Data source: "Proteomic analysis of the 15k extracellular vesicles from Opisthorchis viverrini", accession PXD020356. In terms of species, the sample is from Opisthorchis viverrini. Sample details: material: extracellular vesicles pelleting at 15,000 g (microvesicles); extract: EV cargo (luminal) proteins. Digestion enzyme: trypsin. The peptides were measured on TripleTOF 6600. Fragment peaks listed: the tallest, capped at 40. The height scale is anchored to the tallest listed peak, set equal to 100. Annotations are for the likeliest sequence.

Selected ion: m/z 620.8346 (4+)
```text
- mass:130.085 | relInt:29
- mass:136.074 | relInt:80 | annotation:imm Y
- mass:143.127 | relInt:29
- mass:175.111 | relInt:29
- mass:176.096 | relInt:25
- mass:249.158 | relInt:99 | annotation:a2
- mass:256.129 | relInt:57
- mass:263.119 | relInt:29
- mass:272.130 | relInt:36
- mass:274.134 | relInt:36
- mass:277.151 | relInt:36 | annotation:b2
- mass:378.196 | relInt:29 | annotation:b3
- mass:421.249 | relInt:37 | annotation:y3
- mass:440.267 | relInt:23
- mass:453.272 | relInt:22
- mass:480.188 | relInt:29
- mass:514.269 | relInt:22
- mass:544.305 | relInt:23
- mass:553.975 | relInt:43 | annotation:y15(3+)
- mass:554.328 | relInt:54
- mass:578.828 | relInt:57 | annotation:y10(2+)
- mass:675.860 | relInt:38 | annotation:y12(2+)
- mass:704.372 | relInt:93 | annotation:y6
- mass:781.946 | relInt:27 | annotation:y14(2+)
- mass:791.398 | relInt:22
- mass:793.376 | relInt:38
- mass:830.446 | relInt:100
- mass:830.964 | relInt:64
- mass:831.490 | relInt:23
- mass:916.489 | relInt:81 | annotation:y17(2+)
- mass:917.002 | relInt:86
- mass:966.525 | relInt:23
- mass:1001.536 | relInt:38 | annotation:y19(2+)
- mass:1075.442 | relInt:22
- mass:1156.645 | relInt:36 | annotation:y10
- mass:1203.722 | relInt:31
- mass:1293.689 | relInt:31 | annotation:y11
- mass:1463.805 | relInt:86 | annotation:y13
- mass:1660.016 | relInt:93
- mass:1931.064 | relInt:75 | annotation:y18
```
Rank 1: LYTTAVGDPVLGHPNLKPADVFR
ID confidence: near certain
Modifications: none | Molecular formula: C114H178N30O32 | Error: -5.3 ppm | Explained intensity: 48% | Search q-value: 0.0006 | Measured neutral mass: 2479.309 Da